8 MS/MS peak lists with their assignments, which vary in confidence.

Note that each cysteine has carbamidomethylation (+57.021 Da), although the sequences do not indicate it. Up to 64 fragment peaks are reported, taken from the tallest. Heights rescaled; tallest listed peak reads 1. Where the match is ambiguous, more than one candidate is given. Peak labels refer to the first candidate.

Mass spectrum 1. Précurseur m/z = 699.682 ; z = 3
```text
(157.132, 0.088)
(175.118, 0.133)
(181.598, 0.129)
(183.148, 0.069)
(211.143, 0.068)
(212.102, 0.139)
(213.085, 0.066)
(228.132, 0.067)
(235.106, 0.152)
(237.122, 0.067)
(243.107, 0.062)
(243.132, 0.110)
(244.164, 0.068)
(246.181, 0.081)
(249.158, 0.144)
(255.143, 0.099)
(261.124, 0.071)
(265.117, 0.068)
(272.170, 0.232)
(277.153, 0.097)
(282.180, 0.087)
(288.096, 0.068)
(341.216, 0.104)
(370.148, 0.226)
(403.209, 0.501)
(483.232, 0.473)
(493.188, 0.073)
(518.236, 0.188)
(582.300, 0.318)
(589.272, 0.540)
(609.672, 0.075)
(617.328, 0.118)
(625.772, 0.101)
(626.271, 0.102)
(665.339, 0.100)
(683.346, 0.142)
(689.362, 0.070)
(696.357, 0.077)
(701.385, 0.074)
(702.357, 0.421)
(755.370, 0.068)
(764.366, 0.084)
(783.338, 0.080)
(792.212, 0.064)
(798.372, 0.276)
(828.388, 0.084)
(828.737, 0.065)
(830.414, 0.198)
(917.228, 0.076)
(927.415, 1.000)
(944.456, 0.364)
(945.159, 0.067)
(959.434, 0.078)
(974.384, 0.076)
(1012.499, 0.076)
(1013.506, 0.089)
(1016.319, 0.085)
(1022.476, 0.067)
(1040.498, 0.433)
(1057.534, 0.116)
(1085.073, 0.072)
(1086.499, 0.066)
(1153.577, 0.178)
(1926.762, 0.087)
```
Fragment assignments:
y1: 175.118
y2: 272.170
y3: 403.209
y4: 518.236
y5: 589.272
y6: 702.357
y7: 830.414
y8: 944.456
y9: 1057.534
b3: 370.148
b4: 483.232
b5: 582.300
b6: 683.346
b7: 798.372
b8: 927.415
b9: 1040.498
b10: 1153.577
y2-NH3: 255.143
b6-H2O: 665.339
a9: 1012.499
internal LN: 228.132
internal NQ: 243.107
internal EI: 243.132
internal ILN: 341.216
a9 iso1: 1013.506
Shortlist:
1) [+27.9949]-GFHLVTDEILNQLADMPR (prob. 85%)
Modifications: formylation on the N-terminus; Bond coverage: 15 of 17; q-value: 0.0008

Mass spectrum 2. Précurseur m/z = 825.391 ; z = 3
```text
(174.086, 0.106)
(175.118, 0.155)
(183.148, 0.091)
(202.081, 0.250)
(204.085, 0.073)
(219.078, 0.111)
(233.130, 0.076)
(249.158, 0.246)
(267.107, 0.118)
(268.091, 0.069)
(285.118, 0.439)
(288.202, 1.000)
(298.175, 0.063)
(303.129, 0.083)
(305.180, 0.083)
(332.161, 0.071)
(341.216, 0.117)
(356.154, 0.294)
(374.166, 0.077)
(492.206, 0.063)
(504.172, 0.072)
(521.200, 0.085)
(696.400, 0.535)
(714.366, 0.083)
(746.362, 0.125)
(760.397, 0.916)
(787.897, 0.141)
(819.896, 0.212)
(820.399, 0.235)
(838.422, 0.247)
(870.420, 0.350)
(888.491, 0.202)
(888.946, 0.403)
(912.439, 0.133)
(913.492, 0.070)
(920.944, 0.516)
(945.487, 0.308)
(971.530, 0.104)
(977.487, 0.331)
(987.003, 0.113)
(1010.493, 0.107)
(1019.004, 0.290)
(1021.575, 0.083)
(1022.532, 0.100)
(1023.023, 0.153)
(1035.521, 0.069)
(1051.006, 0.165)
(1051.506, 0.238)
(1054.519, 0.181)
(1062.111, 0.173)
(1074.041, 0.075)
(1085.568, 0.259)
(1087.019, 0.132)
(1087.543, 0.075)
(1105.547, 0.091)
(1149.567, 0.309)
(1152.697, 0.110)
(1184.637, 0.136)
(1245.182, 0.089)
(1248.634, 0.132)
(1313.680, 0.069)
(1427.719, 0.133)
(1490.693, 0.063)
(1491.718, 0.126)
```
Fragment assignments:
y1: 175.118
y2: 288.202
y8: 1035.521
y9: 1149.567
y10: 1248.634
y12: 1491.718
y12++: 746.362
y13++: 819.896
y14++: 870.420
y15++: 920.944
y16++: 977.487
y17++: 1051.006
b2: 202.081
b3: 303.129
b4: 374.166
b5: 521.200
y15-NH3++: 912.439
y17-CH4SO++: 1019.004
b3-H2O: 285.118
b4-H2O: 356.154
b5-NH3: 504.172
a2: 174.086
internal AM[+15.9949]: 219.078
internal AM[+15.9949]L: 332.161
internal TFNE: 492.206
y13++ iso1: 820.399
y17++ iso1: 1051.506
Shortlist:
1) NSTAM[+15.9949]LTTFNEVNM[+31.9898]KPIMDLR (prob. 45%)
2) NSTAM[+15.9949]LTTFNEVNMKPIM[+31.9898]DLR (prob. 40%)
Too few site-determining ions to place the modification firmly.

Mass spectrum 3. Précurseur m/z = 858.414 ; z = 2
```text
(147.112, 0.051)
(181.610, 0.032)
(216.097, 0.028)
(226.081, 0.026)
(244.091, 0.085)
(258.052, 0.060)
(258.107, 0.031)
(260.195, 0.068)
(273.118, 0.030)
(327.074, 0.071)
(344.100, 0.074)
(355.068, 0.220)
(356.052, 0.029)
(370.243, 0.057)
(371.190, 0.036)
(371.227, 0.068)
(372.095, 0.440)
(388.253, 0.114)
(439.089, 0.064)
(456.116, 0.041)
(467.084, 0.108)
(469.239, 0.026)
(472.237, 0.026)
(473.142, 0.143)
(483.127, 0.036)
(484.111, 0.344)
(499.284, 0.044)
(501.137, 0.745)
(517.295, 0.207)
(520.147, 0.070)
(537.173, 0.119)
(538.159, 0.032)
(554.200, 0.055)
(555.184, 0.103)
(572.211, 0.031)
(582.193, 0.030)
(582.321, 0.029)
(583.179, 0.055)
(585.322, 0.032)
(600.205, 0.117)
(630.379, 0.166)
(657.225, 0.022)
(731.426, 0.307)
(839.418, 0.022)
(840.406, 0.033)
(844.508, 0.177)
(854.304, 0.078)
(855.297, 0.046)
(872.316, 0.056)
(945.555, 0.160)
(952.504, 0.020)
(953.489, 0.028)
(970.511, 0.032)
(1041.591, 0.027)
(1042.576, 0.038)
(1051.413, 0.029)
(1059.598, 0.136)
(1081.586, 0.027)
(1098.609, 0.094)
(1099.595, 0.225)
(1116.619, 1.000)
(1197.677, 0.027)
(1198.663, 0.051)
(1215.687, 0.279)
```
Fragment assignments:
y1: 147.112
y2: 260.195
y3: 388.253
y4: 517.295
y5: 630.379
y6: 731.426
y7: 844.508
y8: 945.555
y9: 1059.598
y10: 1116.619
y11: 1215.687
b2: 258.052
b3: 372.095
b4: 501.137
b5: 600.205
b6: 657.225
b8: 872.316
y3-H2O: 370.243
y3-NH3: 371.227
y4-H2O: 499.284
y9-H2O: 1041.591
y9-NH3: 1042.576
y10-H2O: 1098.609
y10-NH3: 1099.595
y11-H2O: 1197.677
y11-NH3: 1198.663
b3-NH3: 355.068
b4-H2O: 483.127
b4-NH3: 484.111
b5-H2O: 582.193
b5-NH3: 583.179
b8-H2O: 854.304
b8-NH3: 855.297
a3: 344.100
a4: 473.142
a5: 572.211
internal NT: 216.097
internal NE-H2O: 226.081
internal NE: 244.091
internal EQ: 258.107
internal GNT: 273.118
internal LEQ: 371.190
internal TLEQ: 472.237
Shortlist:
1) CN[-17.0265]NEVGNTLTLEQLK (prob. 45%)
2) CNN[-17.0265]EVGNTLTLEQLK (prob. 25%)
Too few site-determining ions to place the modification firmly.

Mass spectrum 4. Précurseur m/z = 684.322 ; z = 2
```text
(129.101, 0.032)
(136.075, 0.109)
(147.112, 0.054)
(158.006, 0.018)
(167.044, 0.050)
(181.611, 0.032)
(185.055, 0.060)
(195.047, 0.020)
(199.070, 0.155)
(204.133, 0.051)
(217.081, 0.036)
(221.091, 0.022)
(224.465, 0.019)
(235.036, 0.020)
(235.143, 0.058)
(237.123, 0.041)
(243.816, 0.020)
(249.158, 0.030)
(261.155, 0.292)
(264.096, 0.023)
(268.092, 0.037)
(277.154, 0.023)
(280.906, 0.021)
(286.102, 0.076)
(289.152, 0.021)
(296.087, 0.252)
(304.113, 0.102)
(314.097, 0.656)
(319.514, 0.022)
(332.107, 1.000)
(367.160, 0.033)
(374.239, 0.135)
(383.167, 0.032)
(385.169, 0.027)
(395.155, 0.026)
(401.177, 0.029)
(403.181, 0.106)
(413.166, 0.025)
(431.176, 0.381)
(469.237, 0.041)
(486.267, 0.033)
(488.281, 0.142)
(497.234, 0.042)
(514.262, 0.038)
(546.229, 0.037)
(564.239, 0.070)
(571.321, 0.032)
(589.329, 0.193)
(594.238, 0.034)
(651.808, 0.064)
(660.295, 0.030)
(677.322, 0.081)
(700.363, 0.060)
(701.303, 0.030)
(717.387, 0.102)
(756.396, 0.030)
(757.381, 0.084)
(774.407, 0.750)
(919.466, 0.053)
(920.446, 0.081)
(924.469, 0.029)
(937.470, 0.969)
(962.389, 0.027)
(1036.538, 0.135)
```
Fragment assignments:
y1: 147.112
y2: 204.133
y3: 261.155
y4: 374.239
y5: 488.281
y6: 589.329
y7: 717.387
y8: 774.407
y9: 937.470
y9++: 469.237
y10: 1036.538
b3: 332.107
b4: 431.176
b5: 594.238
y1-H2O: 129.101
y6-H2O: 571.321
y7-NH3: 700.363
y8-H2O: 756.396
y8-NH3: 757.381
y9-H2O: 919.466
y9-NH3: 920.446
b2-H2O: 185.055
b3-H2O: 314.097
b4-H2O: 413.166
a3: 304.113
a4: 403.181
internal SE-H2O: 199.070
internal SE: 217.081
internal YG: 221.091
internal GQTN: 401.177
Y immonium: 136.075
Shortlist:
1) [+27.9949]-SSEVYGQTNIGGK (prob. 80%)
2) S[+27.9949]SEVYGQTNIGGK (prob. 5%)
3) SS[+27.9949]EVYGQTNIGGK (prob. 5%)
Too few site-determining ions to place the modification firmly.

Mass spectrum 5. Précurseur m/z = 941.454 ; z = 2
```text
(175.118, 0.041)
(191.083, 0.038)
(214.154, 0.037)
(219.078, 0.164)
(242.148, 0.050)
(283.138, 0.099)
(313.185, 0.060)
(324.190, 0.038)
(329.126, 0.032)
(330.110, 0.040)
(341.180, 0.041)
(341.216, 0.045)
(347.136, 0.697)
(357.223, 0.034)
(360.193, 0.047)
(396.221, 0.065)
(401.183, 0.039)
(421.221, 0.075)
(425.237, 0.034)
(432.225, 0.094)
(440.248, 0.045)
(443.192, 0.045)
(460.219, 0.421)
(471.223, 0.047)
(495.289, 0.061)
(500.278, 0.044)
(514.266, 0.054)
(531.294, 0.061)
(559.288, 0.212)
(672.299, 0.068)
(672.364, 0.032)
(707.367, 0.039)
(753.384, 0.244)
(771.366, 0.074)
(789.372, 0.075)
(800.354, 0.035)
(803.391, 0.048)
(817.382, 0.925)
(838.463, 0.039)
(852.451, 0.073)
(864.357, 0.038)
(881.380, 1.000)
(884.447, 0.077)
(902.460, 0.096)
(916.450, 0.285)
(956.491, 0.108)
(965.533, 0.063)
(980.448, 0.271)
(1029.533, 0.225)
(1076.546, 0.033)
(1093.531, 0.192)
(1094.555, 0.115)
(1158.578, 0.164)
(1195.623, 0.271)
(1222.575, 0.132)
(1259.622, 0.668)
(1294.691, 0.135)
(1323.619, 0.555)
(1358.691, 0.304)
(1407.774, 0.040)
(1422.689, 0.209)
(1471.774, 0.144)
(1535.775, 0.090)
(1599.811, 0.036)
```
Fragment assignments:
y1: 175.118
y7: 881.380
y8: 980.448
y9: 1093.531
y10: 1222.575
y11: 1323.619
y12: 1422.689
y13: 1535.775
b2: 219.078
b3: 347.136
b4: 460.219
b5: 559.288
b7: 789.372
b8: 902.460
y7-NH3: 864.357
b3-CH4SO: 283.138
b3-H2O: 329.126
b3-NH3: 330.110
b4-CH4SO: 396.221
b4-NH3: 443.192
b5-CH4SO: 495.289
b7-H2O: 771.366
b8-CH4SO: 838.463
b8-H2O: 884.447
a2: 191.083
a4: 432.225
a5: 531.294
internal QL-CO: 214.154
internal QL: 242.148
internal AQL: 313.185
internal QLV: 341.216
Shortlist:
1) M[+15.9949]AQLVTELVPTMDM[+31.9898]VR (prob. 45%)
2) M[+15.9949]AQLVTELVPTM[+31.9898]DMVR (prob. 40%)
Too few site-determining ions to place the modification firmly.

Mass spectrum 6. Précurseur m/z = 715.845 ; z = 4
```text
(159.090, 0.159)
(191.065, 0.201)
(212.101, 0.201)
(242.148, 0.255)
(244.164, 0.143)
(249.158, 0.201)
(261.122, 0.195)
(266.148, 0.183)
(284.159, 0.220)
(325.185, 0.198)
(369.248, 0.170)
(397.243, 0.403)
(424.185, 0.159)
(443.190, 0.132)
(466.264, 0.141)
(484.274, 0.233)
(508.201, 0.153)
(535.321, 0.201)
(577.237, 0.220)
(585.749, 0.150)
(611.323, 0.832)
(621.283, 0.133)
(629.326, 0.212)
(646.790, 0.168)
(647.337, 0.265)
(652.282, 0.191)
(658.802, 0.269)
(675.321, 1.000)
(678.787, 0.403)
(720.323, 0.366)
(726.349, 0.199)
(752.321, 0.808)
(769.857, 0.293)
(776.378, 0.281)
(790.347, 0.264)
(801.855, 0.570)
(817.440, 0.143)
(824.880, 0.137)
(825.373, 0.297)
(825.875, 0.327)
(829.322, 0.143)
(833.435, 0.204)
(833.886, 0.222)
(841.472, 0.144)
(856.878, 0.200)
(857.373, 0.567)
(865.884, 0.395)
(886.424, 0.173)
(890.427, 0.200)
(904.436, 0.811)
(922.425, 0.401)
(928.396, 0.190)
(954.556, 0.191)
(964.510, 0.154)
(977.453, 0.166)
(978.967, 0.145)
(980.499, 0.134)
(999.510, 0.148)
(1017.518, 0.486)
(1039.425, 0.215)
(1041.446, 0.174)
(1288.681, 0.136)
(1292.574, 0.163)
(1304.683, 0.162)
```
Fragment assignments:
y6: 675.321
y7: 790.347
y9: 1041.446
y10++: 585.749
y11++: 678.787
y12++: 752.321
y13++: 801.855
y14++: 865.884
y15++: 922.425
y16++: 978.967
b3: 284.159
b4: 397.243
b5: 484.274
b6: 647.337
b7: 776.378
b8: 904.436
b9: 1017.518
y6-CH4SO: 611.323
y7-CH4SO: 726.349
y9-CH4SO: 977.453
y10-NH3++: 577.237
y11-CH4SO: 1292.574
y11-CH4SO++: 646.790
y12-CH4SO++: 720.323
y13-CH4SO++: 769.857
y14-CH4SO++: 833.886
y14-H2O++: 856.878
y14-NH3++: 857.373
y15-CH4SO++: 890.427
b3-H2O: 266.148
b5-H2O: 466.264
b6-H2O: 629.326
b8-H2O: 886.424
b9-H2O: 999.510
a4: 369.248
internal QL: 242.148
internal SYEQ: 508.201
W immonium: 159.090
Shortlist:
1) PSVISYEQLLQVFWENHDPAQGM[+15.9949]R (prob. 95%)
Modifications: oxidation on M23; Bond coverage: 15 of 23; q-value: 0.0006

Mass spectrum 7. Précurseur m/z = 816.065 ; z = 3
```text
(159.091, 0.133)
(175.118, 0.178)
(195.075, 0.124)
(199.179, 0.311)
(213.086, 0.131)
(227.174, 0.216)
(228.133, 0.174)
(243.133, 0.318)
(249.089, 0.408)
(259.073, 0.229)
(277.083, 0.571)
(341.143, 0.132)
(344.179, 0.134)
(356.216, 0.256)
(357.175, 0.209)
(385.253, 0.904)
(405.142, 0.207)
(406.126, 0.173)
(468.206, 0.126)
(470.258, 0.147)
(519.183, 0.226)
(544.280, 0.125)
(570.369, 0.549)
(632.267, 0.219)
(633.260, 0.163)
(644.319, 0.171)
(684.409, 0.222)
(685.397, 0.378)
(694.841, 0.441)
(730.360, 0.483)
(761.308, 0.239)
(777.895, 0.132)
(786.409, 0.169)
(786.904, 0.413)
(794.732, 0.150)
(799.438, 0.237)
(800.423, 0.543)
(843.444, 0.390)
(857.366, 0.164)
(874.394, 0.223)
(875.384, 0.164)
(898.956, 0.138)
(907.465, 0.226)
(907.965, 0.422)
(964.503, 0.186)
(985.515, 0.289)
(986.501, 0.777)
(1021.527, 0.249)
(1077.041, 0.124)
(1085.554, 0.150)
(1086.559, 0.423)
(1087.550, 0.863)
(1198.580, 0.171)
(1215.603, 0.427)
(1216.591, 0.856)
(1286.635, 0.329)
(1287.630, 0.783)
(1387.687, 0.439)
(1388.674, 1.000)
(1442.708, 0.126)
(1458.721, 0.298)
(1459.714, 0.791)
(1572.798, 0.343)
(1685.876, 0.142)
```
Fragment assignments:
y1: 175.118
y3: 385.253
y5: 570.369
y6: 685.397
y7: 800.423
y8: 986.501
y9: 1087.550
y9++: 544.280
y10: 1216.591
y11: 1287.630
y11++: 644.319
y12: 1388.674
y12++: 694.841
y13: 1459.714
y13++: 730.360
y14: 1572.798
y14++: 786.904
y15: 1685.876
y15++: 843.444
y16++: 907.965
y17++: 964.503
y18++: 1021.527
y19++: 1085.554
b2: 277.083
b3: 405.142
b4: 519.183
b5: 632.267
b6: 761.308
b7: 874.394
y10-H2O: 1198.580
y14-H2O++: 777.895
y16-H2O++: 898.956
y19-NH3++: 1077.041
b2-CH4SO: 213.086
b2-H2O: 259.073
b3-CH4SO: 341.143
b7-NH3: 857.366
a2: 249.089
prec-CH4SO+++: 794.732
internal LL-CO: 199.179
internal LL: 227.174
internal NL: 228.133
internal LE: 243.133
internal LEL: 356.216
internal NLE: 357.175
internal NLEL: 470.258
W immonium: 159.091
Shortlist:
1) M[+15.9949]EQNLELLATAETWDN[+0.9840]GKPIR (prob. 99%)
Modifications: oxidation on M1 and deamidation on N16; Bond coverage: 17 of 20; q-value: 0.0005

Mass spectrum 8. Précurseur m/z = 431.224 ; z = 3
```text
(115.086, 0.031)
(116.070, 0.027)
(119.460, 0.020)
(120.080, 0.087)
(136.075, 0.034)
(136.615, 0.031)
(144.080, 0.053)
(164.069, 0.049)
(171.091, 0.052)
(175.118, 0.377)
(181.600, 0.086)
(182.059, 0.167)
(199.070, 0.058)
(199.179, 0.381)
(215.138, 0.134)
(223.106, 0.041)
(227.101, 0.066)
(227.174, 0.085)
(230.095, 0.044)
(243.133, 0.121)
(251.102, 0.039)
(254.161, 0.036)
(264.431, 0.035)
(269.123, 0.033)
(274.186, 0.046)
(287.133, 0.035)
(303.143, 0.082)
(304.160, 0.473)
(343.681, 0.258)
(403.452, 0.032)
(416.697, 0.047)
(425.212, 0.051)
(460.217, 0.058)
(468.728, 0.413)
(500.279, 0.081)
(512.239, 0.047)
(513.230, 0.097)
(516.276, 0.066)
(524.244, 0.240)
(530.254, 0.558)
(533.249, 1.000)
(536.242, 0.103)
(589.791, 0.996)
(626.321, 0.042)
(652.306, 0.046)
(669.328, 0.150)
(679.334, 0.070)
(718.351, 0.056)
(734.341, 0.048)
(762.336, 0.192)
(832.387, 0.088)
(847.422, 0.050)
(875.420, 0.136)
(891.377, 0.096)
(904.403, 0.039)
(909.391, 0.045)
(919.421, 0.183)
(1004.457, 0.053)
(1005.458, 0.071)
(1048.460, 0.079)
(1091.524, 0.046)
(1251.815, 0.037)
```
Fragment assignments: no assignments
Shortlist: unknown

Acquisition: Digestion: trypsin. The spectra come from Orbitrap Fusion Lumos, and fragmentation was by HCD.